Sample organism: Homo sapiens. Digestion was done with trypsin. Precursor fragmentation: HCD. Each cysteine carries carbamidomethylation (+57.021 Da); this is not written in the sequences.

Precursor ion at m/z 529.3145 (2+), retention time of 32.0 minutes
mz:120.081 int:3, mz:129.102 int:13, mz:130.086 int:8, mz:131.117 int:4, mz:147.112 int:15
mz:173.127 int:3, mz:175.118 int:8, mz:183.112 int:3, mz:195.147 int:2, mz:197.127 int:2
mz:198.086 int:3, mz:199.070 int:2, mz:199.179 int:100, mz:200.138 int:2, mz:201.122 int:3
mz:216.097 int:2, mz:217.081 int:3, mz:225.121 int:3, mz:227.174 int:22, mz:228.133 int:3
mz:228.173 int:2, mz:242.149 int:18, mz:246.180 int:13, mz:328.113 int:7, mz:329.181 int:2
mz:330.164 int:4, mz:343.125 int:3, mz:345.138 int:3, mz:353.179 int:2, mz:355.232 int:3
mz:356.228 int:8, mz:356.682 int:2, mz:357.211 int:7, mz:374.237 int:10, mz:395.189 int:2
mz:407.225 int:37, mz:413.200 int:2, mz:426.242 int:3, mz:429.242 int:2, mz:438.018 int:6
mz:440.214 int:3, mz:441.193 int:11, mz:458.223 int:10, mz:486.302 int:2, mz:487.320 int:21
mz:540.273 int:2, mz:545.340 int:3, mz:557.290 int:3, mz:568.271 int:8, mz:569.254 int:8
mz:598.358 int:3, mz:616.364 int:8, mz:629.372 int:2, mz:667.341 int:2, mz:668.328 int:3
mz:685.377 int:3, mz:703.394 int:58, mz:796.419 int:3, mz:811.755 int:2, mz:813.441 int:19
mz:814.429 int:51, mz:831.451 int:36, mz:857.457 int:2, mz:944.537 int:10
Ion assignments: y1 +K at 147.112, y2 +V at 246.180, y3 +Q at 374.237, y4 +L at 487.320, y5 +Q(deam) at 616.364, y6 +S at 703.394, y7 +Q at 831.451, y8 +L at 944.537, b2 +LL at 227.174, b3 +Q at 355.232, y1-H2O at 129.102, y1-NH3 at 130.086, y3-H2O at 356.228, y3-NH3 at 357.211, y6-H2O at 685.377, y7-H2O at 813.441, y7-NH3 at 814.429, y7-H2O^2 at 407.225, a2 at 199.179, internal QS-H2O at 198.086, internal SQ(deam)-H2O at 199.070, internal QV-CO at 200.138, internal QS at 216.097, internal SQ(deam) at 217.081, internal QV at 228.133, internal LQ at 242.149, internal LQS at 329.181, internal SQ(deam)L at 330.164, internal QSQ(deam) at 345.138, internal LQSQ(deam) at 458.223
Rank 1: LLQSQ(deam)LQVK
Confidence: very strong
Alternatives: n/a
Chemical formula: C47H84N12O15; Calculated mass: 1056.6179 Da; Precursor error: -3.3 ppm; Source protein: Splicing factor 45 (RBM17, Q96I25); Position in protein: 25-33; Species: Homo sapiens; Stretches of unproven order: none